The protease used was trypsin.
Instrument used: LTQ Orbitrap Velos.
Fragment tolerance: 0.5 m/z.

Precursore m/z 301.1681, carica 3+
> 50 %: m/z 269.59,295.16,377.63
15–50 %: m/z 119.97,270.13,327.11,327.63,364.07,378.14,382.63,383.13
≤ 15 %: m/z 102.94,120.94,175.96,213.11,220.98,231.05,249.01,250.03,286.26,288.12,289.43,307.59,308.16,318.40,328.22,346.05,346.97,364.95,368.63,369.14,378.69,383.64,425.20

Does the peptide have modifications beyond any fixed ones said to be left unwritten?
No reportable modification.

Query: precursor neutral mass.
It is 900.482 Da, since (m/z − 1.00728) × 3 gives that value.

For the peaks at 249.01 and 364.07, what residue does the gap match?
The two peaks differ by 115.06; this matches aspartate (D), residue mass 115.03.

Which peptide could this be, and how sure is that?
FTDLHLR
Probability: 99%
Other possibilities: none close

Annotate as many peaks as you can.
immonium F = 119.97; a2 = 220.98; b2 = 249.01; y4(2+) = 269.59; y2 = 288.12; precursor-H2O(3+) = 295.16; b5(2+) = 307.59; y5(2+) = 327.11; b3-H2O = 346.05; b3 = 364.07; b3 M+1 = 364.95; y6(2+) = 377.63

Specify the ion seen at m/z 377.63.
It is y6(2+) at m/z 377.63: the last 6 residues (TDLHLR), charge 2+.

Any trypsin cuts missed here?
No.